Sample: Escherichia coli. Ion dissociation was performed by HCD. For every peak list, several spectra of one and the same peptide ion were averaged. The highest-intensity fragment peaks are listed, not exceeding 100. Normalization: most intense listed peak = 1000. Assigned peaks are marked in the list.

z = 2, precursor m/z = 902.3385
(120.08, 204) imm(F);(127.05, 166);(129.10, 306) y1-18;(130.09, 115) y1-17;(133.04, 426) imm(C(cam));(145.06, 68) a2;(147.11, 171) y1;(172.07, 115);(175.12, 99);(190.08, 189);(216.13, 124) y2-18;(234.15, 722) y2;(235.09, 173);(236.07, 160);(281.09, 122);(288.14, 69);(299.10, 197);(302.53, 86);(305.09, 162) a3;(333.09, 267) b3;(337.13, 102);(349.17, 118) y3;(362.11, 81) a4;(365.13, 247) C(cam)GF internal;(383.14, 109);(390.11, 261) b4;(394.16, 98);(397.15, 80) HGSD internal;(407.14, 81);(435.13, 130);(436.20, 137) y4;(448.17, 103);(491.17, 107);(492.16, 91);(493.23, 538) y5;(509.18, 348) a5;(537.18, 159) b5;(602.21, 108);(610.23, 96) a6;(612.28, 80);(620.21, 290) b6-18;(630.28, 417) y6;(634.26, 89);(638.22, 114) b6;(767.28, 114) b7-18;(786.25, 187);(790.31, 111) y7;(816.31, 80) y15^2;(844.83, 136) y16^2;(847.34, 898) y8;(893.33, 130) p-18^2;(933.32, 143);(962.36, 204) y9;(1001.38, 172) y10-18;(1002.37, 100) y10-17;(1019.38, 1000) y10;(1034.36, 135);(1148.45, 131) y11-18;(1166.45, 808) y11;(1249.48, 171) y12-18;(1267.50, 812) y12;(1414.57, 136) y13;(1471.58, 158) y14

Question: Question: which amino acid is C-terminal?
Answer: That is lysine (K).

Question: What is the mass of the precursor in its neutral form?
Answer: Using (m/z − 1.00728) × 2, the mass is 1802.662 Da.

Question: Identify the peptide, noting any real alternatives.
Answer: N(deam)GC(cam)GFTFGDGC(cam)HGSDSK
Chance of being right: 0.99

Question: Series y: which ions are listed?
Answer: y1, y2, y3, y4, y5, y6, y7, y8, y9, y10, y11, y12, y13, y14, y15 and y16.